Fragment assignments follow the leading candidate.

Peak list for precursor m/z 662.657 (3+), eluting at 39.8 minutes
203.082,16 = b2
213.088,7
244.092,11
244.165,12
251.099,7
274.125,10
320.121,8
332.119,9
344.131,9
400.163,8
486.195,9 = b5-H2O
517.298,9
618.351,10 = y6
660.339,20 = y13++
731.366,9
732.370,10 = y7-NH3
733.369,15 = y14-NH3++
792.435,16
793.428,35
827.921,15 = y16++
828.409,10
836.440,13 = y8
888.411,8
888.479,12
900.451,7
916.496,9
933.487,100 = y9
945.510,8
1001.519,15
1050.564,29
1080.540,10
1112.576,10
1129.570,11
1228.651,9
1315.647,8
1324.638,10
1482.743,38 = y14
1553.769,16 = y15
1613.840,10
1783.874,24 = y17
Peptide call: AMETAYGSNKPSMTSAALR [highly likely]
Modifications: none
Elemental formula: C82H136N24O29S2
Theoretical neutral mass: 1984.9346 Da
Bond coverage: 8 of 18
Order taken from the database: A1-M2, G7-K10, S12-M13, T14-R19

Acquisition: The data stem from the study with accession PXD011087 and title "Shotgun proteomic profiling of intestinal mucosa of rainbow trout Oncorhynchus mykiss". Organism: Oncorhynchus mykiss. The sample: material: posterior intestinal mucosa; treatment: Yersinia ruckeri biotype 2 (A7959-11) bath exposure; time: 3 days post exposure; extract: FASP tryptic digest. The digesting enzyme was trypsin. Spectra from TripleTOF 5600.